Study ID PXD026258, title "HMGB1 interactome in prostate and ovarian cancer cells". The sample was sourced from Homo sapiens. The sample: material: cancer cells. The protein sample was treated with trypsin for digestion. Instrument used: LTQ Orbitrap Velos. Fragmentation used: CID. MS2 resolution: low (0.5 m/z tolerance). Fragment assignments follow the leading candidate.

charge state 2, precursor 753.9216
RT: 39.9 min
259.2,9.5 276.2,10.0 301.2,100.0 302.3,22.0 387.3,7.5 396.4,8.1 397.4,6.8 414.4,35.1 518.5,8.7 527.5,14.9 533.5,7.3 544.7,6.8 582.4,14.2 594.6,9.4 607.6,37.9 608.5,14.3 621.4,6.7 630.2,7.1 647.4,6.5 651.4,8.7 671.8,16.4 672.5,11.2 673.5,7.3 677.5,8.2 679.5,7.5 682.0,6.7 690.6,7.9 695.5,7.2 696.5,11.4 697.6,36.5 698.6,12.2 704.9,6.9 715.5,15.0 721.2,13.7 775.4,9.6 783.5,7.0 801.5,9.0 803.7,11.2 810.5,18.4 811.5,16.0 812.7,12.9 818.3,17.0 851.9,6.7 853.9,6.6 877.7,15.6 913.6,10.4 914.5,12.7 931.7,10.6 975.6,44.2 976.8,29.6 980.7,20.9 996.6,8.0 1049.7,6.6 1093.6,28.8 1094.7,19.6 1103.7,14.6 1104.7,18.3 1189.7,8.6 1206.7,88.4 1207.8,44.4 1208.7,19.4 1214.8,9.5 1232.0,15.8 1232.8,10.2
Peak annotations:
301.2	y3
414.4	y4
527.5	y5
697.6	y7
975.6	y9
1103.7	y10
276.2	b2
695.5	b5
810.5	b6
980.7	b8
1093.6	b9
1206.7	b10
396.4	y4-H2O
679.5	y7-H2O
607.6	y11-H2O^2+
259.2	b2-NH3
387.3	b3-NH3
677.5	b5-H2O
1189.7	b10-NH3
698.6	y7 13C
976.8	y9 13C
1094.7	b9 13C
1207.8	b10 13C
Proposed sequence: FQQKYDGIILPGK
Estimated confidence: very strong
Modified residues: none | Formula: C71H111N17O19 | Calculated mass: 1505.8242 Da | Precursor mass error: +2.9 ppm | Explained intensity: 58% | Cleavages seen: 8 of 12 | Protein: Large ribosomal subunit protein uL5 (RPL11, P62913) | Protein positions: 166-178 | Taxon: Homo sapiens | Specificity: one end was not made by the enzyme